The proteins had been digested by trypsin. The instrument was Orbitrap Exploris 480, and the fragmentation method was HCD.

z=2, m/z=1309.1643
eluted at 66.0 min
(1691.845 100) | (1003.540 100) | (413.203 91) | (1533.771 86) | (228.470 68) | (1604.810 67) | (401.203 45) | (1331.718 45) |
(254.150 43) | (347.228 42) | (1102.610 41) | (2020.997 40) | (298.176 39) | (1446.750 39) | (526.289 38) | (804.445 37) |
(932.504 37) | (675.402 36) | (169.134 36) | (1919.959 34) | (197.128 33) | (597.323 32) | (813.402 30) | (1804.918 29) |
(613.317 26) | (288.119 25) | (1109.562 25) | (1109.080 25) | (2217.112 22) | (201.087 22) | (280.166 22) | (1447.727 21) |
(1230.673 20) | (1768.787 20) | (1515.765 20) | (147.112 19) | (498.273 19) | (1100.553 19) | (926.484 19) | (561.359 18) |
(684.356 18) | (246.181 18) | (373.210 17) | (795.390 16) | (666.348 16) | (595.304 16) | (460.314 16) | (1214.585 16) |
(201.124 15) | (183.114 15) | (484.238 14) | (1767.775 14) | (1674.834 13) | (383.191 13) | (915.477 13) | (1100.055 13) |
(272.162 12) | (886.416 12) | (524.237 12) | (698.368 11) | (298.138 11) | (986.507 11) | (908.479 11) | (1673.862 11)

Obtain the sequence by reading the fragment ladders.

From precursor m/z 1309.1643 and charge 2+, the neutral mass comes to 2616.314 Da.

Start at 19.018 (water plus a proton) and follow the y series from the C-terminus:
y1 147.112: +128.094 = K
y2 246.181: +99.069 = V
y3 347.228: +101.047 = T
y4 460.314: +113.086 = L/I
y5 561.359: +101.045 = T
y6 675.402: +114.043 = N
y7 804.445: +129.043 = E
y8 932.504: +128.059 = Q
y9 1003.540: +71.036 = A
y10 1102.610: +99.070 = V
y11 1230.673: +128.063 = Q
y12 1331.718: +101.045 = T
y13 1446.750: +115.032 = D
y14 1533.771: +87.021 = S
y15 1604.810: +71.039 = A
y16 1691.845: +87.035 = S
y17 1804.918: +113.073 = L/I
y18 1919.959: +115.041 = D
y19 2020.997: +101.038 = T
y21 2217.112: +196.115 = a gap, perhaps P + V
Final y -> MH+: 400.21 = a stretch of undetermined residues

The b-ion series, read from the N-terminus, with a start of 1.007 (one proton):
b2 201.124: +200.117 = a gap, perhaps L/I + S, or T + V
b3 272.162: +71.038 = A
b4 401.203: +129.041 = E
b6 597.323: +196.120 = a gap, perhaps P + V
b7 698.368: +101.045 = T
b8 813.402: +115.034 = D
b9 926.484: +113.082 = L/I

That gives [200.117]AE[196.120]TDLSASDTQVAQENTLTVK; these steps do not settle the rest. Mass does not tell L from I, so L stands for either.

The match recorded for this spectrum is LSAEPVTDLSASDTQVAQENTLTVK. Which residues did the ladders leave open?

The gap of 200.117 is LS, calculated 200.116.
The gap of 196.120 is PV, calculated 196.121.
The whole peptide comes to 2616.313 Da, against 2616.314 measured.

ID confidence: 99%
Interpreted peaks: {"y1": 147.112, "y2": 246.181, "y3": 347.228, "y4": 460.314, "y5": 561.359, "y6": 675.402, "y7": 804.445, "y8": 932.504, "y9": 1003.540, "y10": 1102.610, "y11": 1230.673, "y12": 1331.718, "y13": 1446.750, "y14": 1533.771, "y15": 1604.810, "y16": 1691.845, "y17": 1804.918, "y18": 1919.959, "y19": 2020.997, "y21": 2217.112, "b2": 201.124, "b3": 272.162, "b4": 401.203, "b6": 597.323, "b7": 698.368, "b8": 813.402, "b9": 926.484, "y8-NH3": 915.477, "y9-NH3": 986.507, "y14-H2O": 1515.765, "y16-NH3": 1674.834, "y21-H2O++": 1100.055, "y21-NH3++": 1100.553, "b2-H2O": 183.114, "b3-H2O": 254.150, "b4-H2O": 383.191, "b8-H2O": 795.390, "b9-H2O": 908.479, "a4": 373.210, "int. PV-CO": 169.134, "int. PV": 197.128, "int. AE": 201.087, "int. PVT-H2O": 280.166, "int. SAE": 288.119, "int. AEP": 298.138, "int. PVT": 298.176, "int. PVTD": 413.203, "int. PVTDL": 526.289, "int. PVTDLS": 613.317}